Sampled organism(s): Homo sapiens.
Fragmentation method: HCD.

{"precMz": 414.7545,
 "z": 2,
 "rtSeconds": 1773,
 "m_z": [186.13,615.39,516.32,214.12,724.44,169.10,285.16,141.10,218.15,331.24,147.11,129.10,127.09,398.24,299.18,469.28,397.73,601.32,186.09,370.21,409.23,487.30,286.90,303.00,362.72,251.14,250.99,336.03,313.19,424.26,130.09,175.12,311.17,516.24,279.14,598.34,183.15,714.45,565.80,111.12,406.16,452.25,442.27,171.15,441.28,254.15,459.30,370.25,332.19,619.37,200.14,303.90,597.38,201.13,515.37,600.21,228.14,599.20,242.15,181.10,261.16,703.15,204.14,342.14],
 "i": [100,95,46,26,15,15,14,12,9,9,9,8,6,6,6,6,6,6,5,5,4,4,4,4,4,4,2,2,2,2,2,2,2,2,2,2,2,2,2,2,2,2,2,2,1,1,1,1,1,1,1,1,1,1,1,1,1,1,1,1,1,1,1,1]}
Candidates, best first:
* NVVGQLAK 99%
Molecular formula: C36H65N11O11 | Calculated monoisotopic mass: 827.4865 Da | Precursor mass error: +9.6 ppm | Bond coverage: 7 of 7 | Precursor neutral mass: 827.494 Da
Annotated peaks:
147.11,y1
218.15,y2
331.24,y3
459.30,y4
516.32,y5
615.39,y6
714.45,y7
214.12,b2
313.19,b3
370.21,b4
129.10,y1-H2O
130.09,y1-NH3
200.14,y2-H2O
201.13,y2-NH3
441.28,y4-H2O
442.27,y4-NH3
186.13,a2
186.09,internal GQ
242.15,internal QL
285.16,internal VGQ
299.18,internal GQL
398.24,internal VGQL